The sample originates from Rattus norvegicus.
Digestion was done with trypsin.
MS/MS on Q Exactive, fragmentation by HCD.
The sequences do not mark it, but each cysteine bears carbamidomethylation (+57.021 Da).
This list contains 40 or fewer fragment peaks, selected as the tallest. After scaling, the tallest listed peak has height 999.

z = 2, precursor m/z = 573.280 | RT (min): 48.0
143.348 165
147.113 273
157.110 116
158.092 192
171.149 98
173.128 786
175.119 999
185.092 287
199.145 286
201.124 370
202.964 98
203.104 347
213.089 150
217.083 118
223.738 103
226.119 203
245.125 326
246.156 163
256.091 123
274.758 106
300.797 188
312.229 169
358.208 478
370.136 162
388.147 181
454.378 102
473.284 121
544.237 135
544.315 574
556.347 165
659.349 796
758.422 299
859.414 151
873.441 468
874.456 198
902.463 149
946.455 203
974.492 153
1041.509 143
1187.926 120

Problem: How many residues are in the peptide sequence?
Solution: 11 residues.

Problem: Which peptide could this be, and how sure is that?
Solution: NGTDVDAANLR
Confidence: 99%

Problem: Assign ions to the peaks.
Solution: 157.110 [y(1)-H2O], 158.092 [y(1)-NH3], 175.119 [y(1)], 217.083 [internal TD], 245.125 [a(3)], 256.091 [b(3)-NH3], 370.136 [b(4)-H2O], 388.147 [b(4)], 473.284 [y(4)], 659.349 [y(6)], 758.422 [y(7)], 873.441 [y(8)], 974.492 [y(9)]

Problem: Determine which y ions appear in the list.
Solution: y1, y4, y6, y7, y8 and y9.